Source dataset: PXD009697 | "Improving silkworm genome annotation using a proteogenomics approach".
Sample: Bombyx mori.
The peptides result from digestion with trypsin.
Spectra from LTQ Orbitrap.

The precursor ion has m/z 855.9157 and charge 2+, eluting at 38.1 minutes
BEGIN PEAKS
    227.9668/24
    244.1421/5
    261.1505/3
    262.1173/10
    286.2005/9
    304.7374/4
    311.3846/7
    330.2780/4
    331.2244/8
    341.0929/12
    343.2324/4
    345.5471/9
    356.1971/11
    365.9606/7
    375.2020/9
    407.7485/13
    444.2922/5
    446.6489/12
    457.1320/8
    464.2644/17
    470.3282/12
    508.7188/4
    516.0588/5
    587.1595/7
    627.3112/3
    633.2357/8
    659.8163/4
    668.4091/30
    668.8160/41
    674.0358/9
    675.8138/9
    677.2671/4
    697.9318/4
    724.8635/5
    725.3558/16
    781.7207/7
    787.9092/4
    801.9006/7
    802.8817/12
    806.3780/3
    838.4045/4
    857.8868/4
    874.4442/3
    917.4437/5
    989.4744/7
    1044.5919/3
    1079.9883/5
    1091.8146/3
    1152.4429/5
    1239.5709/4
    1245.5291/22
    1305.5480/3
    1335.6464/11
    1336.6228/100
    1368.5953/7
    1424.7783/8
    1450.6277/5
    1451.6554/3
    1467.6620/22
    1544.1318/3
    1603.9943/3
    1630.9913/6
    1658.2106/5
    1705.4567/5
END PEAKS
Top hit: FNIPSYDTQ(deam)SN(deam)VVPK, probability 0.95
Elemental formula: C77H115N17O27
Calculated mass: 1709.8148 Da
Precursor mass error: +1.2 ppm
Protein's organism: Bombyx mori
Measured neutral mass: 1709.817 Da
What each peak is:
y12	1336.6228
y12++	668.8160
b13	1467.6620
y13++	725.3558
b2	262.1173
b3	375.2020
b12	1368.5953
y9	989.4744
b13-NH3	1450.6277
y3	343.2324
y12-H2O++	659.8163
y11	1239.5709
y8	874.4442